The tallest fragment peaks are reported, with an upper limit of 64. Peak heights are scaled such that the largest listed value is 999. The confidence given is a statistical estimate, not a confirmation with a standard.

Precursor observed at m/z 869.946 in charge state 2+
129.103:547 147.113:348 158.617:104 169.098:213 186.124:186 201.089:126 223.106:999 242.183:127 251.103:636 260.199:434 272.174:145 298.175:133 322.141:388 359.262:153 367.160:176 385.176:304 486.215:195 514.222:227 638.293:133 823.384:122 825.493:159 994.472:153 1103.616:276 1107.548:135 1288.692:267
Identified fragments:
147.113 y1
260.199 y2
359.262 y3
1103.616 y10
1288.692 y12
251.103 b2
322.141 b3
129.103 y1-H2O
223.106 a2
186.124 int. GK
201.089 int. AE
Peptide matches:
#1 SYAEGKNDELTTAVIK, strong, 90%
Modified residues: none | Theoretical neutral mass: 1737.8785 Da | Protein match: Maltooligosaccharide ABC transporter solute-binding lipoprotein (malX, P59213) | Location: 352-367 | Organism: Streptococcus pneumoniae

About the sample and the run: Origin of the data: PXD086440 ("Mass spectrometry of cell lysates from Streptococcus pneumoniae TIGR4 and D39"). The study's record names Streptococcus pneumoniae TIGR4 and Streptococcus pneumoniae D39. Cell lysates of Streptococcus pneumoniae strains TIGR4, a TIGR4 prp deletion mutant and D39 were fractionated by size-exclusion chromatography to identify an unknown protease. Protein bands from SDS-PAGE of the collected fractions were excised and identified by LC-MS/MS. Sample conditions: strain: TIGR4; genotype: wild type; material: cell lysate; extract: size-exclusion fractions 4-5, >10 kDa, SDS-PAGE band. The digesting enzyme was trypsin. MS used: Q Exactive HF.